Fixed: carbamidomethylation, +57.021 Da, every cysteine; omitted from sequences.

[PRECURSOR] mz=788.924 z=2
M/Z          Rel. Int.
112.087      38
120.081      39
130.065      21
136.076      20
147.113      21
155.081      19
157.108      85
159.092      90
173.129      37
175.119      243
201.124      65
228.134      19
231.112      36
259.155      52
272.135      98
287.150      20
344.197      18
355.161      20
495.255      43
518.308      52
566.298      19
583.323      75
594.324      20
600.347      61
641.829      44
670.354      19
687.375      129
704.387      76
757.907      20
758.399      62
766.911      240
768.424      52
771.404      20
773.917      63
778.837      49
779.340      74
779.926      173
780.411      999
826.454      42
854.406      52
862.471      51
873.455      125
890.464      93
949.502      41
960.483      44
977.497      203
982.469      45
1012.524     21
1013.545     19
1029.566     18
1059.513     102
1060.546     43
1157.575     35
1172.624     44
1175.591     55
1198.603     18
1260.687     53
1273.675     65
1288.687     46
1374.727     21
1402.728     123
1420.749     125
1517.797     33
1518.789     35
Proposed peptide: RFTLWWSPTINR
Confidence: very strong, 99%
Mods: none | Calculated mass: 1575.8310 Da | Explained intensity: 70% | Cleavages seen: 10 of 11 | Precursor neutral mass: 1575.833 Da | Order taken from the database: P8-T9
Matched peaks: [(112.09, "immonium R-NH3"), (120.08, "immonium F"), (157.11, "y(1)-H2O"), (159.09, "immonium W"), (175.12, "y(1)"), (228.13, "int IN"), (272.14, "y(2)-NH3"), (287.15, "b(2)-NH3"), (344.20, "y(6)^2"), (518.31, "b(4)"), (583.32, "y(5)-NH3"), (600.35, "y(5)"), (670.35, "y(6)-NH3"), (687.38, "y(6)"), (704.39, "b(5)"), (779.93, "precursor-H2O^2"), (780.41, "precursor-NH3^2"), (862.47, "a(6)"), (873.46, "y(7)"), (890.46, "b(6)"), (949.50, "a(7)"), (960.48, "b(7)-NH3"), (977.50, "b(7)"), (1157.58, "b(9)-H2O"), (1172.62, "y(9)"), (1175.59, "b(9)"), (1260.69, "a(10)"), (1273.68, "y(10)"), (1288.69, "b(10)"), (1374.73, "a(11)"), (1402.73, "b(11)"), (1420.75, "y(11)")]

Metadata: The sample under study is from Homo sapiens. Protease used: trypsin. Peptide fragmentation: HCD.